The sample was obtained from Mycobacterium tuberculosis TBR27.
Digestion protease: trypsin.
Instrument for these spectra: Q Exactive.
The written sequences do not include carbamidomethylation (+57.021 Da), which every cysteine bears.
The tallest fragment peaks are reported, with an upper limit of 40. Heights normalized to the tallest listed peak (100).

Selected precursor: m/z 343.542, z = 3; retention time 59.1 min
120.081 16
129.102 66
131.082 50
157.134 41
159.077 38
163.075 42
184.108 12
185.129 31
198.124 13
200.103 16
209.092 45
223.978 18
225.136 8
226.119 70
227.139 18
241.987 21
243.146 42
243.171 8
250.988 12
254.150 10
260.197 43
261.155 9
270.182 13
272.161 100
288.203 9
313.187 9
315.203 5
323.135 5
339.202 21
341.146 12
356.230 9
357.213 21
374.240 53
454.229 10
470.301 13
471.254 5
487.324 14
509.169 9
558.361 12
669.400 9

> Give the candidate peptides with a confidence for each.
SALAQALNKL
ID confidence: 0.99
Could also be: n/a

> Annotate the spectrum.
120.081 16 ?
129.102 66 ?
131.082 50 a(2)
157.134 41 internal AL-CO
159.077 38 b(2)
163.075 42 ?
184.108 12 ?
185.129 31 internal AL
198.124 13 ?
200.103 16 internal AQ
209.092 45 ?
223.978 18 ?
225.136 8 ?
226.119 70 ?
227.139 18 ?
241.987 21 ?
243.146 42 internal NK
243.171 8 y(2)-NH3
250.988 12 ?
254.150 10 b(3)-H2O
260.197 43 y(2)
261.155 9 ?
270.182 13 ?
272.161 100 b(3)
288.203 9 ?
313.187 9 internal LAQ
315.203 5 ?
323.135 5 ?
339.202 21 ?
341.146 12 ?
356.230 9 y(3)-H2O
357.213 21 y(3)-NH3
374.240 53 y(3)
454.229 10 b(5)-NH3
470.301 13 y(4)-NH3
471.254 5 b(5)
487.324 14 y(4)
509.169 9 ?
558.361 12 y(5)
669.400 9 y(6)-NH3

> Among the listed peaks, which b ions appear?
b2, b3 and b5.

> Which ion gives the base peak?
The identity of the m/z 272.161 peak is b(3): the first 3 residues (SAL), charge 1+.

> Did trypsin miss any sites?
1 in total, after K9.

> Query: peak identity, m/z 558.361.
At m/z 558.361 the ion is y(5), which denotes the last 5 residues (ALNKL), charge 1+.